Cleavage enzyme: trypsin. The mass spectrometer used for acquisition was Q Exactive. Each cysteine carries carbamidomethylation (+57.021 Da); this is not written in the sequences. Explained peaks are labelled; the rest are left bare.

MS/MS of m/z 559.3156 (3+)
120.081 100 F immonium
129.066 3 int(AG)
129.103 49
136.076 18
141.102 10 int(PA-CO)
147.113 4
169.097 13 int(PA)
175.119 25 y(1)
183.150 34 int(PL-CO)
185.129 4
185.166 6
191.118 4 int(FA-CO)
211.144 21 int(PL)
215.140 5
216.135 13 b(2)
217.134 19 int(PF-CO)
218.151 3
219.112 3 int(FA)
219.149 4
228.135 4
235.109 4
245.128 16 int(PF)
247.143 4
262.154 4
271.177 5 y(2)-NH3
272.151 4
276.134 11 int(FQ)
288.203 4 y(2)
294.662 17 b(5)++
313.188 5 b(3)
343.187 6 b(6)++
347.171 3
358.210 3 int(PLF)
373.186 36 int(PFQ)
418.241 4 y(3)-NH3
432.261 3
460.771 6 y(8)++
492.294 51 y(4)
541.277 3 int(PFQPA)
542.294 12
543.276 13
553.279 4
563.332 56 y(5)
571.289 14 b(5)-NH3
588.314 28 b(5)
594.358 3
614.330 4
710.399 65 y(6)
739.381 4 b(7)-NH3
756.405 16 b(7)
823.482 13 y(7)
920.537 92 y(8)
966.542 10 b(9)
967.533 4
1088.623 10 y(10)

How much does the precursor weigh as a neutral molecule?
In daltons, 1674.925, from (m/z − 1.00728) × 3.

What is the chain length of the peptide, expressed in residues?
A total of 15 residues.

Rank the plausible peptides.
SKPFQPAPLFAGFIR
Confidence: high

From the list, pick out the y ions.
y1, y2, y4, y5, y6, y7, y8 and y10.

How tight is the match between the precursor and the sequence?
The theoretical m/z is 559.3155, which gives an error of +0.2 ppm.

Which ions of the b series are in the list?
b2, b3, b5, b6, b7 and b9.

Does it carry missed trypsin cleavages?
No missed cleavages.